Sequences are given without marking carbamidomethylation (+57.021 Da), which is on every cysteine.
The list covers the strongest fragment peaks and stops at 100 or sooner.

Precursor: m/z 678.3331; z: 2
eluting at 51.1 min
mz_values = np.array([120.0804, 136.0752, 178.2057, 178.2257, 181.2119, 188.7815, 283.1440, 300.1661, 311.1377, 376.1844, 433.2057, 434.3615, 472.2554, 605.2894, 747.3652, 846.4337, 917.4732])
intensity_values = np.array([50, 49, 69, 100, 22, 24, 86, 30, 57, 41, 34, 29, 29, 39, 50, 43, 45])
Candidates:
* FYQAVAATAGK[GG]D (confidence 99%)
PTMs: a diglycine remnant of ubiquitin on K11 | Molecular formula: C60H90N16O20 | Calculated monoisotopic mass: 1354.6517 Da | Precursor error: -0.1 ppm | Intensity explained: 69% | Protein: Uncharacterized protein C14orf119 (C14orf119, Q9NWQ9) | Location: 129-140 | Measured neutral mass: 1354.652 Da | Residues the ladder does not order: F1-Y2, T8-A9, K11-D12
Fragment ions: 283.1440 a2, 311.1377 b2, 747.3652 y7, 120.0804 imm. F, 136.0752 imm. Y, 917.4732 y9, 846.4337 y8, 376.1844 y2, 605.2894 y5, 433.2057 y3, 300.1661 internal GK[GG], 472.2554 internal TAGK[GG]

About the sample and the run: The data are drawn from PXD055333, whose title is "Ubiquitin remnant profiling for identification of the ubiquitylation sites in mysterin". In terms of species, the sample is from Homo sapiens. Digested with trypsin. The instrument in this experiment was Orbitrap Fusion Lumos; ions were fragmented by HCD.